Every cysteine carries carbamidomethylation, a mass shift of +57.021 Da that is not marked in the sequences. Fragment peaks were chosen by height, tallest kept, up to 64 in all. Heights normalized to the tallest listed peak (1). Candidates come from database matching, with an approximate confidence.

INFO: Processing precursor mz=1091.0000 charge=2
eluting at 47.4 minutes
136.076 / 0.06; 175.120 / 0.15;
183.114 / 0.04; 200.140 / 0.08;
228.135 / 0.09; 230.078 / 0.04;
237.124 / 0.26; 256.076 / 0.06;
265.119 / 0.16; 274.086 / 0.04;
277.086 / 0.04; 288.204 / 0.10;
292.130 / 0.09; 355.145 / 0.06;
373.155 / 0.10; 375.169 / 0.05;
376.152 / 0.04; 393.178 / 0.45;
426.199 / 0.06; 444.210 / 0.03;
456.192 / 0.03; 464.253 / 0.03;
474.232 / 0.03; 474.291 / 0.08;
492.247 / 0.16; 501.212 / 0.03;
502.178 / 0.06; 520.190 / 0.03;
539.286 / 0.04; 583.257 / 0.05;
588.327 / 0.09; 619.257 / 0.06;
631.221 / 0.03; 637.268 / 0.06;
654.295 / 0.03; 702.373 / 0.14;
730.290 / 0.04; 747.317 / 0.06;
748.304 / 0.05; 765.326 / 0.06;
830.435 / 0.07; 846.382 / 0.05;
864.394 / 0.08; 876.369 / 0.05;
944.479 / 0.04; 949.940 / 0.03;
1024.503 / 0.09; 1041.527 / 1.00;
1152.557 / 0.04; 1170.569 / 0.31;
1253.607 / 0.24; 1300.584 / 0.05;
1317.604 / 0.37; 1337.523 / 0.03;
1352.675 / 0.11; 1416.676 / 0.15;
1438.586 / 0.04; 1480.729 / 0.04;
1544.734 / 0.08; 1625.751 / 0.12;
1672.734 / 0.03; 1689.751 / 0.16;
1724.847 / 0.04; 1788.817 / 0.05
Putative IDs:
1. TYQVCQ(deam)VMEPNQNNWLR: very high, 99%
Mods: deamidation on Q6
Monoisotopic mass: 2179.9779 Da
Precursor error: +3.5 ppm
Protein match: Ephrin type-A receptor 7 (EPHA7, Q15375)
Location: 70-86
Species: Homo sapiens
Order not shown by the fragments: T1-Y2, C5-M8, N14-W15
Assignments: 1041.527 [y8] | 393.178 [b3] | 1170.569 [y9] | 237.124 [a2] | 492.247 [b4] | 265.119 [b2] | 1689.751 [y13] | 175.120 [y1] | 702.373 [y5] | 288.204 [y2] | 228.135 [int(QV)] | 292.130 [int(YQ)] | 588.327 [y4] | 1024.503 [y8-NH3] | 200.140 [int(QV-CO)] | 830.435 [y6] | 136.076 [Imm-Y] | 1788.817 [y14] | 375.169 [b3-H2O] | 944.479 [y7] | 1152.557 [y9-H2O] | 376.152 [b3-NH3] | 464.253 [a4] | 1672.734 [y13-NH3] | 520.190 [int(CQ(deam)VM)] | 949.940 [y15-H2O^2+] | 474.232 [b4-H2O]

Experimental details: Species sampled: Homo sapiens. The digesting enzyme was trypsin. The fragments were produced by HCD.